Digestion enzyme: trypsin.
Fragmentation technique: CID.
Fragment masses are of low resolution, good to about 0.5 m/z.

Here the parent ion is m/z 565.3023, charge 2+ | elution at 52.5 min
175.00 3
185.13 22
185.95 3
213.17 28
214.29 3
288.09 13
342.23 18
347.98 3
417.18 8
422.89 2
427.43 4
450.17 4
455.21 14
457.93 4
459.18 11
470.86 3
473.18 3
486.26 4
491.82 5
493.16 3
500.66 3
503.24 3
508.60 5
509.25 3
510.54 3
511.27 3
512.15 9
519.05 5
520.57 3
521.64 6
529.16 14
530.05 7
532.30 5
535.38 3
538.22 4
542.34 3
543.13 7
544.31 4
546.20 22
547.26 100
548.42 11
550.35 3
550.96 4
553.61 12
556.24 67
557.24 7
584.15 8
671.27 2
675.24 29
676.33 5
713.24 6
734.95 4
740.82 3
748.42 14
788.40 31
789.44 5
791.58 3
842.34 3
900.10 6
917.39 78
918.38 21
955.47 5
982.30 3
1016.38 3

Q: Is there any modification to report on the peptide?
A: None.

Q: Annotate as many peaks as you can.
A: 175.00: y1 | 288.09: y2 | 342.23: b3 | 417.18: y3 | 455.21: b4 | 529.16: y4-NH3 | 546.20: y4 | 556.24: parent-H2O(2+) | 584.15: b5 | 675.24: y5 | 676.33: y5 isotope | 713.24: b6 | 788.40: y6 | 789.44: y6 isotope | 842.34: b7 | 955.47: b8

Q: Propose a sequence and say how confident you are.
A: {"QRGLEEELR": 0.98}

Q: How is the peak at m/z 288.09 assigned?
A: That peak, m/z 288.09, is y2: the last 2 residues (LR), charge 1+.

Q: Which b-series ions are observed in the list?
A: b3, b4, b5, b6, b7 and b8.

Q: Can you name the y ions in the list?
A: y1, y2, y3, y4, y5 and y6.